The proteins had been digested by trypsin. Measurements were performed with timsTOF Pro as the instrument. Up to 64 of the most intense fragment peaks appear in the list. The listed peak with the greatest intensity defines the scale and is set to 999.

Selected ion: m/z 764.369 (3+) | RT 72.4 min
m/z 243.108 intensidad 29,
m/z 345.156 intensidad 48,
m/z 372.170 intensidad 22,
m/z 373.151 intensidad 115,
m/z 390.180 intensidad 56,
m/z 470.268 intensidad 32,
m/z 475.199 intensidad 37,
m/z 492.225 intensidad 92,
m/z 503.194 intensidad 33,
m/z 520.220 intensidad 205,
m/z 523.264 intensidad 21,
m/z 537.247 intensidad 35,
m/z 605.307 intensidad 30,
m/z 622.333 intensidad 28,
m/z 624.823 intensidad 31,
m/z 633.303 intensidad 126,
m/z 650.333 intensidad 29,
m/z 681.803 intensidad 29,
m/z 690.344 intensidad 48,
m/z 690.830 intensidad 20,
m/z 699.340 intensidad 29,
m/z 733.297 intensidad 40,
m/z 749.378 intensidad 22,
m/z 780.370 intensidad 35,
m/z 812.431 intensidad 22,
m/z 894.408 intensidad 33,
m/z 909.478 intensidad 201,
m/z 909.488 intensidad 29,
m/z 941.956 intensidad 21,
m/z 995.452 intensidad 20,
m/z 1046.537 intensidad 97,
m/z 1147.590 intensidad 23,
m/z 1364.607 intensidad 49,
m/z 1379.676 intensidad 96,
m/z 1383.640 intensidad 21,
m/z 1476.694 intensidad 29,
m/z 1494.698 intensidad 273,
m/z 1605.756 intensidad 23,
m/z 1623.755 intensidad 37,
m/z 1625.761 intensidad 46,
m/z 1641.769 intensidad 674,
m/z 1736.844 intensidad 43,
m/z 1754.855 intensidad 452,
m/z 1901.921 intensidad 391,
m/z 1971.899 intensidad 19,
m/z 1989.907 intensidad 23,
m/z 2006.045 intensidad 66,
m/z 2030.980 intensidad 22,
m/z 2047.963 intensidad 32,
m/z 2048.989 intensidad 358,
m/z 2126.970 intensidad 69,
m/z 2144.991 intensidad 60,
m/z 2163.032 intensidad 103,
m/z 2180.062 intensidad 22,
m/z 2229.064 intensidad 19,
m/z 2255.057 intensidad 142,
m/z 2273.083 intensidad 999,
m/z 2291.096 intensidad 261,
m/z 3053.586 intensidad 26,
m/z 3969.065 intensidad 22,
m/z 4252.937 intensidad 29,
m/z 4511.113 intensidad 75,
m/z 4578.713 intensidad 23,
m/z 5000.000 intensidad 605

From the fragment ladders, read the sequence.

Neutral precursor mass: 2290.085 Da, from m/z 764.369 at charge 3+.

y series, read from the C-terminus, starting from water plus a proton (19.018):
y? 470.268: +451.250 = a stretch of undetermined residues
y? 699.340: +229.072 = perhaps D + N (order unknown)
y? 812.431: +113.091 = L/I
y? 909.478: +97.047 = P
y? 1046.537: +137.059 = H
y? 1147.590: +101.053 = T
y? 1379.676: +232.086 = perhaps M + T (order unknown)
y? 1494.698: +115.022 = D
y? 1641.769: +147.071 = F
y? 1754.855: +113.086 = L/I
y? 1901.921: +147.066 = F
y? 2048.989: +147.068 = F
y? 2163.032: +114.043 = N
From the final y ion to the full peptide (MH+): 128.06 = Q

b ladder (N-terminus first), start = proton (1.007):
b2 243.108: +242.101 = perhaps N + Q (order unknown)
b3 390.180: +147.072 = F
b4 537.247: +147.067 = F
b5 650.333: +113.086 = L/I
b? 2144.991: +1494.658 = a stretch of undetermined residues
Going from the last b ion to the whole peptide (MH+ minus water): 128.09 = K

From b 2144.991, y 470.268 and the neutral mass: 323.16 = a stretch of undetermined residues

The steps fix QNFFLFD[gap 232.086]THPL[gap 229.072][gap 323.16]K, where a mass stands for residues that they leave open. L stands for leucine or isoleucine, which have the same mass.

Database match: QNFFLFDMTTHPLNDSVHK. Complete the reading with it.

232.086: MT, 232.088 by calculation
229.072: ND, 229.070 by calculation
323.16: SVH, 323.159 by calculation
The whole peptide comes to 2290.084 Da, against 2290.085 measured.

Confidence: secure, 99%
Ions assigned:
* 243.108 = b2
* 372.170 = b3-H2O
* 373.151 = b3-NH3
* 390.180 = b3
* 470.268 = y4
* 520.220 = b4-NH3
* 537.247 = b4
* 622.333 = a5
* 624.823 = y11++
* 633.303 = b5-NH3
* 650.333 = b5
* 690.344 = y12++
* 699.340 = y6
* 780.370 = b6-NH3
* 812.431 = y7
* 894.408 = b7-H2O
* 909.478 = y8
* 995.452 = b17-H2O++
* 1046.537 = y9
* 1147.590 = y10
* 1364.607 = b11-H2O
* 1379.676 = y12
* 1476.694 = y13-H2O
* 1494.698 = y13
* 1623.755 = y14-H2O
* 1641.769 = y14
* 1736.844 = y15-H2O
* 1754.855 = y15
* 1901.921 = y16
* 1989.907 = b17-H2O
* 2030.980 = y17-H2O
* 2048.989 = y17
* 2126.970 = b18-H2O
* 2144.991 = b18
* 2163.032 = y18
* 2291.096 = p